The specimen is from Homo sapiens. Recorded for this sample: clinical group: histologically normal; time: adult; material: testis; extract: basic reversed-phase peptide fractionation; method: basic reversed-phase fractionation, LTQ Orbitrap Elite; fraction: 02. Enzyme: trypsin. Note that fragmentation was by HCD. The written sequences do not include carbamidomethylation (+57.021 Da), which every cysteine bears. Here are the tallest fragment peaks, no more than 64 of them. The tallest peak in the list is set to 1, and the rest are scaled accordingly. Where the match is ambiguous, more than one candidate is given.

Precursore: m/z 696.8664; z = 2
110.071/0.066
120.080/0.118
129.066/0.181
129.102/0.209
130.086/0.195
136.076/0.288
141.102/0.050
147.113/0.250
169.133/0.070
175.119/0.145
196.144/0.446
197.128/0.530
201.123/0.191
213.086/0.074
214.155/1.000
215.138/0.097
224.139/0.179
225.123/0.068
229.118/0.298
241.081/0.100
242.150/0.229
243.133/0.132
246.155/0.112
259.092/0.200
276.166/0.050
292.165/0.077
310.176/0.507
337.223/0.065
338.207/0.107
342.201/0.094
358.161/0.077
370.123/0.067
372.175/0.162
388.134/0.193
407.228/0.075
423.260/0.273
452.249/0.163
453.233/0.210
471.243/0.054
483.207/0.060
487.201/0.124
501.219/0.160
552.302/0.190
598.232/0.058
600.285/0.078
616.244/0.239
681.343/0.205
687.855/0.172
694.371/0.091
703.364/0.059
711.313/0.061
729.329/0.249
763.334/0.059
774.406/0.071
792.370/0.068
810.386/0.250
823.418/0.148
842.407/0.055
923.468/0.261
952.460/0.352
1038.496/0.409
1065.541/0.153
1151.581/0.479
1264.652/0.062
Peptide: QILDLEEEIYK
Confidence in the match: 99%
PTMs: none
Monoisotopic mass: 1391.7184 Da
Precursor error: -0.1 ppm
Intensity explained: 74%
From protein: Cilia- and flagella- associated protein 210 (CFAP210, Q0VFZ6)
Residues: 120-130
Stretches of unproven order: Q1-I2
Fragment assignments: 129.102 y1-H2O | 130.086 y1-NH3 | 136.076 imm Y | 147.113 y1 | 201.123 internal LD-CO | 214.155 a2 | 215.138 internal LE-CO | 224.139 b2-H2O | 225.123 b2-NH3 | 229.118 internal LD | 241.081 internal EE-H2O | 242.150 b2 | 243.133 internal LE | 259.092 internal EE | 292.165 y2-H2O | 310.176 y2 | 337.223 b3-H2O | 338.207 b3-NH3 | 342.201 internal ILD | 358.161 internal DLE | 370.123 internal EEE-H2O | 372.175 internal LEE | 388.134 internal EEE | 423.260 y3 | 452.249 b4-H2O | 453.233 b4-NH3 | 471.243 internal LDLE | 487.201 internal DLEE | 501.219 internal LEEE | 552.302 y4 | 681.343 y5 | 687.855 p-H2O²⁺ | 694.371 b6-H2O | 792.370 y6-H2O | 810.386 y6 | 823.418 b7-H2O | 923.468 y7 | 952.460 b8-H2O | 1038.496 y8 | 1065.541 b9-H2O | 1151.581 y9